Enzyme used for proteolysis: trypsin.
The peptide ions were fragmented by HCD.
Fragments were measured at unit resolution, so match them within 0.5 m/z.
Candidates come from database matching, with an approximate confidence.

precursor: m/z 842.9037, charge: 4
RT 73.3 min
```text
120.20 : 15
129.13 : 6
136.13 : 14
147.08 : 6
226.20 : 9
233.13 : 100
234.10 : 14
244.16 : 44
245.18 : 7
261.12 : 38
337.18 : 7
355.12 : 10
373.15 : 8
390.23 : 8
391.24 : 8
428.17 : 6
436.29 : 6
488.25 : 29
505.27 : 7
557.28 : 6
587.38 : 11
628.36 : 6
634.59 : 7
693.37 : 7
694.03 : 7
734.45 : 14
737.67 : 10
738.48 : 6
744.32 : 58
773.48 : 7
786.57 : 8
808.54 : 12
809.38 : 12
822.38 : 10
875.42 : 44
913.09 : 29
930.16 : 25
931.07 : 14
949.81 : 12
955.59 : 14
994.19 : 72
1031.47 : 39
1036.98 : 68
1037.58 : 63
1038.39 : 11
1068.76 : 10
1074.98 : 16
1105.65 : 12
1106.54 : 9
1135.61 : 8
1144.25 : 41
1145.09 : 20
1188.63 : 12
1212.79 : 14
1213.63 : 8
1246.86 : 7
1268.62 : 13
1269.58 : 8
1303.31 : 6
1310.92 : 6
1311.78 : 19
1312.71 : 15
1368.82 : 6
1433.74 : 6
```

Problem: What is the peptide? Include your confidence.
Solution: FLEDQIAQHPETTPSENYYAYHFVPFPK (confident)

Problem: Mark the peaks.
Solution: 129.13 y1-H2O+; 136.13 Imm-Y; 147.08 y1+; 226.20 y2-H2O+; 233.13 a2+; 244.16 y2+; 261.12 b2+; 373.15 y3-H2O+ or b3-NH3+; 390.23 b3+; 436.29 y7++; 488.25 y4+; 505.27 b4+; 587.38 y5+; 734.45 y6+; 773.48 y12++; 875.42 y22+++; 930.16 y15++; 994.19 y25+++; 1031.47 y17++; 1036.98 y26+++; 1074.98 b27+++ or y27+++; 1105.65 y9+; 1106.54 y9+ isotope; 1144.25 y19++; 1212.79 y20++; 1268.62 y10+; 1269.58 y10+ isotope; 1303.31 y22-H2O++; 1368.82 y23++

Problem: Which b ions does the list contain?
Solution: b2, b3 and b4.

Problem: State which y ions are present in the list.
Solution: y1, y2, y4, y5, y6, y7, y9, y10, y12, y15, y17, y19, y20, y22, y23, y25 and y26.

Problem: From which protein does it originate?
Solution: Manganese-dependent ADP-ribose/CDP-alcohol diphosphatase (Adprm, Q99KS6), residues 130 to 157.